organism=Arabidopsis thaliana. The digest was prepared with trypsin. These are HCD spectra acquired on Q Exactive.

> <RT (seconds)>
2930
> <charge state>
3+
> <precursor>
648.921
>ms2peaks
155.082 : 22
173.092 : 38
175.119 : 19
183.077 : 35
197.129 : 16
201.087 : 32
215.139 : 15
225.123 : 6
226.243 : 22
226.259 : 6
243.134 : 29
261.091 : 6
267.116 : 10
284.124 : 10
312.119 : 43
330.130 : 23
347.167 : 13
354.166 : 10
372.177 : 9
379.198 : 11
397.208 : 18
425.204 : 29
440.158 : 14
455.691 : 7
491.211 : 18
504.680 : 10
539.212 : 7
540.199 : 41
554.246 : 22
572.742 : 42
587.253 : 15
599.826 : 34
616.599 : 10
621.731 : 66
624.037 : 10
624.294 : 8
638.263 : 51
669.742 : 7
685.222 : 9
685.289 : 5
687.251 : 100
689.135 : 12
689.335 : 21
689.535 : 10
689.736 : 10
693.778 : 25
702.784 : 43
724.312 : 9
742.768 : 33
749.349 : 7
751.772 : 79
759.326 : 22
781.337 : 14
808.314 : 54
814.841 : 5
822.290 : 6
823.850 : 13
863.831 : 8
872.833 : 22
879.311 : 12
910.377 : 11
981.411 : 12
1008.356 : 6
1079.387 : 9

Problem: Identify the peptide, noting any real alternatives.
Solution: EAELEMYAEGHGNS[+79.9663]GDR (0.99)

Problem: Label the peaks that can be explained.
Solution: y1 = 175.119 | y3 = 347.167 | y7 = 822.290 | y8 = 879.311 | y8²⁺ = 440.158 | y9 = 1008.356 | y9²⁺ = 504.680 | y10 = 1079.387 | y10²⁺ = 540.199 | y11²⁺ = 621.731 | y12²⁺ = 687.251 | y13²⁺ = 751.772 | y14²⁺ = 808.314 | y14³⁺ = 539.212 | y15²⁺ = 872.833 | b2 = 201.087 | b3 = 330.130 | y6-H3PO4 = 587.253 | y7-H3PO4 = 724.312 | y8-H3PO4 = 781.337 | y9-H3PO4 = 910.377 | y9-H3PO4²⁺ = 455.691 | y10-H3PO4 = 981.411 | y10-H3PO4²⁺ = 491.211 | y11-H3PO4²⁺ = 572.742 | y12-H3PO4²⁺ = 638.263 | y13-H3PO4²⁺ = 702.784 | y13-H2O²⁺ = 742.768 | y14-H3PO4²⁺ = 759.326 | y15-H3PO4²⁺ = 823.850 | y15-H2O²⁺ = 863.831 | b2-H2O = 183.077 | b3-H2O = 312.119 | b4-H2O = 425.204 | b5-H2O = 554.246 | b6-H2O = 685.289 | a2 = 173.092 | int(EL-CO) = 215.139 | int(EL-H2O) = 225.123 | int(EL) = 243.134 | int(EM) = 261.091 | int(ELE-H2O) = 354.166 | int(ELE) = 372.177